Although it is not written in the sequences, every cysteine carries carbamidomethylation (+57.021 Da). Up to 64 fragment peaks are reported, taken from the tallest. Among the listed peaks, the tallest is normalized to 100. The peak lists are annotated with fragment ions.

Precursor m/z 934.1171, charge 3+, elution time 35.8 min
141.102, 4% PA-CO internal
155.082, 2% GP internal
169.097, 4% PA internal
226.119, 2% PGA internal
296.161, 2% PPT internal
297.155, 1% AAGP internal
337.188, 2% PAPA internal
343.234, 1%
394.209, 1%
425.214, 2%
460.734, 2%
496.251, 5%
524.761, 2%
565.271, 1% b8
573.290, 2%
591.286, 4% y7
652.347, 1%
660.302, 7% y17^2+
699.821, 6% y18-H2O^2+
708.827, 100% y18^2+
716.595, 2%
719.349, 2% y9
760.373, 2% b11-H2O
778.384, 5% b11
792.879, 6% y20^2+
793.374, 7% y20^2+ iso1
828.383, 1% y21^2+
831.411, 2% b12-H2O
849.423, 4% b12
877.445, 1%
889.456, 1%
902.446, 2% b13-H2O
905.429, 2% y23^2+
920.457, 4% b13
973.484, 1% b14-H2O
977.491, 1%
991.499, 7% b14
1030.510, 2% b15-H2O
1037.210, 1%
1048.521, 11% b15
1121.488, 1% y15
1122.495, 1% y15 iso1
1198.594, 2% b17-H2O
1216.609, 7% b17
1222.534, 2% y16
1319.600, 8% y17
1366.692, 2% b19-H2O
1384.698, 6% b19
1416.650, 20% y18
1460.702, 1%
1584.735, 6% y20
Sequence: AGGPGPGAGGVAAAGPAPAPPTGGSGGSGAGGSGSAR (confidence 90%)
Modifications: none
Elemental formula: C114H182N40O43
Theoretical neutral mass: 2799.3284 Da
Bonds covered: 14 of 36
Taxon: Homo sapiens
Stretches of unproven order: A1-A8, G9-V11, P18-A19, G23-S28, G29-A30, G31-R37

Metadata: The material is from Homo sapiens. Fragmentation: HCD.